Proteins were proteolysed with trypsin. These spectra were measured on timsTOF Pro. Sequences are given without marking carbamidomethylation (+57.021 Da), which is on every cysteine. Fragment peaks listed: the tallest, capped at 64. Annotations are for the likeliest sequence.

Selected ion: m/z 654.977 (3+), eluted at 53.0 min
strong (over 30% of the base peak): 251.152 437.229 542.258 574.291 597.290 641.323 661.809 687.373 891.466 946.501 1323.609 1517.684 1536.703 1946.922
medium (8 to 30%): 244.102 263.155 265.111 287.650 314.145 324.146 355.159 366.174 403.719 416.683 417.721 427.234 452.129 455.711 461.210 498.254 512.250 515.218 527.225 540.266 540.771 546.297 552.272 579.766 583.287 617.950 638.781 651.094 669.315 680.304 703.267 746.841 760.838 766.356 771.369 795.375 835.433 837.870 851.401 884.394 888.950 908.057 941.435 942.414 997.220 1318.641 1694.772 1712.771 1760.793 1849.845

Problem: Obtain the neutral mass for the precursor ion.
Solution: In daltons, 1961.909, from (m/z − 1.00728) × 3.

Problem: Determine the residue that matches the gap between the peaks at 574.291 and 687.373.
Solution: The interval measures 113.082 and matches leucine or isoleucine (L/I), residue mass 113.084.

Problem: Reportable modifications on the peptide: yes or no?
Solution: No modification to report.

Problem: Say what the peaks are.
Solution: 251.152 b2; 287.650 b4^2; 314.145 y3; 324.146 internal HW; 417.721 b6^2; 427.234 y4; 437.229 b3; 540.266 b9^2; 540.771 b9^2 iso1; 542.258 y5; 546.297 a4; 574.291 b4; 597.290 b10^2; 638.781 y12^2; 641.323 y6; 661.809 b11^2; 687.373 b5; 884.394 y8; 891.466 b7; 941.435 y9; 1536.703 b13; 1694.772 y15-H2O; 1712.771 y15; 1849.845 y16

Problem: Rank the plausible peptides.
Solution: IHWHLFGMGNEVDIHSA [confident]